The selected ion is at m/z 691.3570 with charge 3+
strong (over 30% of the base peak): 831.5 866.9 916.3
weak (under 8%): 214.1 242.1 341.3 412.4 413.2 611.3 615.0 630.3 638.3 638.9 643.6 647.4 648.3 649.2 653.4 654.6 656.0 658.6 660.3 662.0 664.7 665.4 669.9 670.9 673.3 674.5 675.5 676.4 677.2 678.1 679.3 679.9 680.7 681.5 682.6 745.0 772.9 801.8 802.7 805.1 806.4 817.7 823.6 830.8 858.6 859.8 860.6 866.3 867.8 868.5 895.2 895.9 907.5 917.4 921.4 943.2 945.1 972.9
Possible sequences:
1. [Carbamidomethyl]-AIVAGDQNVEYKGTVWHK - 80%
2. none of these - 20%
Precursor neutral mass: 2071.049 Da
Annotation:
y13++	802.7
y15++	866.3
y16++	916.3
b2	242.1
b3	341.3
b4	412.4
b12++	673.3
b16++	895.2
a2	214.1

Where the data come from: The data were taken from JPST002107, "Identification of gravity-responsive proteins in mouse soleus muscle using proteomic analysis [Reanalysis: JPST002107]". Sample species: Mus musculus. Proteins were proteolysed with trypsin. Fragmentation by CID; spectra measured on LTQ Orbitrap Elite. Fragment tolerance: 0.5 m/z.